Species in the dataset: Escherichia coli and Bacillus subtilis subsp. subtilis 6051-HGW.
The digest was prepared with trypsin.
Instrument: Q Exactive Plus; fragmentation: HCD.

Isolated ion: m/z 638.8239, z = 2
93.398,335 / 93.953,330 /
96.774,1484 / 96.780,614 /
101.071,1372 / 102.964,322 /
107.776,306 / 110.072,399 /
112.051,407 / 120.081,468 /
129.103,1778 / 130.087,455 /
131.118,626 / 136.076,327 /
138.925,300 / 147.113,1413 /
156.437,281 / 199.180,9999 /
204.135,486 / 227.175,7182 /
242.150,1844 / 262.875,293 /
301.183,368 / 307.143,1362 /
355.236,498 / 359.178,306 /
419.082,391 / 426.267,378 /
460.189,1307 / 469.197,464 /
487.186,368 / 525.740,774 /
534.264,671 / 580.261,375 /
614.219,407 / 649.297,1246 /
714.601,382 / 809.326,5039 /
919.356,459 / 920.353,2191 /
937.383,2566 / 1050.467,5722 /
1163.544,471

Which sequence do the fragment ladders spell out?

Precursor: m/z 638.8239; charge: 2+; neutral mass: 1275.633 Da.

y fragments, read from the C-terminus, starting with one water and one proton (19.018):
y1 147.113: +128.095 = K
y2 307.143: +160.030 = C(+57.02)
y4 534.264: +227.121 = maybe A + R, or L/I + N, or Q + V; order not shown
y5 649.297: +115.033 = D
y6 809.326: +160.029 = C(+57.02)
y7 937.383: +128.057 = Q
y8 1050.467: +113.084 = L/I
y9 1163.544: +113.077 = L/I
Subtract the last y ion from the whole peptide (MH+): 113.10 = L/I

Partial sequence: LLLQC[Carbamidomethyl]D[227.121]C[Carbamidomethyl]K. L stands for leucine or isoleucine, which have the same mass.

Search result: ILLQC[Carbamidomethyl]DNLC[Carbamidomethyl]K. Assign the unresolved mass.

- NL: calculated 227.127, observed 227.121
Peptide mass: 1275.632 Da (calculated).

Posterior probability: 99%
Fragment matches: 101.071: imm Q | 129.103: y1-H2O | 130.087: y1-NH3 | 147.113: y1 | 199.180: a2 | 227.175: b2 | 242.150: int. LQ | 307.143: y2 | 355.236: int. LLQ | 460.189: y7-H2O²⁺ | 469.197: y7²⁺ | 525.740: y8²⁺ | 534.264: y4 | 649.297: y5 | 809.326: y6 | 920.353: y7-NH3 | 937.383: y7 | 1050.467: y8 | 1163.544: y9